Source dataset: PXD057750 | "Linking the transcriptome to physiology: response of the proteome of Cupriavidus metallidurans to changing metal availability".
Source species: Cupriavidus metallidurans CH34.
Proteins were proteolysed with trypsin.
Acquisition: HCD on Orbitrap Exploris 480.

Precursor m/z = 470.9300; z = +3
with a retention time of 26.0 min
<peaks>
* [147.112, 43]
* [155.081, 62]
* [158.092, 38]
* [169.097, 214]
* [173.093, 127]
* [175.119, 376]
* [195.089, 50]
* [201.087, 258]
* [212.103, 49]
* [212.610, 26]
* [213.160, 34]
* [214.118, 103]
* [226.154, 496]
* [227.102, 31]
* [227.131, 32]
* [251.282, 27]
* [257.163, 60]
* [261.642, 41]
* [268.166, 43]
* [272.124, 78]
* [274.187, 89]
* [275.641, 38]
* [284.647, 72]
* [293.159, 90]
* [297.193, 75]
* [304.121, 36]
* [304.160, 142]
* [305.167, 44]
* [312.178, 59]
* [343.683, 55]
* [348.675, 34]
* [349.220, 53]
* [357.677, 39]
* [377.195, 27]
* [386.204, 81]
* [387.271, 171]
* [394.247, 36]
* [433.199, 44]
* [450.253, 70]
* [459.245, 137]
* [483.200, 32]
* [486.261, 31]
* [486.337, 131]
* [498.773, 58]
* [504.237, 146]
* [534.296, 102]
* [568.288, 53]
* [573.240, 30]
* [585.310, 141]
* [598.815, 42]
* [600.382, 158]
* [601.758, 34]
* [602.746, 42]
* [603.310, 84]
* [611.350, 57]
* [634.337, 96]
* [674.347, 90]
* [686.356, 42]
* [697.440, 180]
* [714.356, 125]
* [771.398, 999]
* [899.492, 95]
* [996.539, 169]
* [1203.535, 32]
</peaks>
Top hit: KRGQDEPNVIVR
Posterior probability: 0.99
Modifications: none
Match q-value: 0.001
From protein: Guanylate kinase (gmk, Q1LQ34)
Taxon: Cupriavidus metallidurans
Measured neutral mass: 1409.768 Da
Order not shown by the fragments: K1-D5
Peak labels:
158.092: y1-NH3
175.119: y1
227.131: b4-NH3++
257.163: y2-NH3
274.187: y2
284.647: b5-NH3++
293.159: b5++
348.675: b6-H2O++
349.220: y6++
357.677: b6++
387.271: y3
486.337: y4
568.288: b5-NH3
585.310: b5
600.382: y5
686.356: a6
697.440: y6
714.356: b6
Probably mixed in: AAAEAPKPAVAEER, charge 3, m/z 470.58; its peaks: b3 214.118, y2 304.160, y4 504.237, y5 603.310, y6 674.347, y7 771.398, y8 899.492, y9 996.539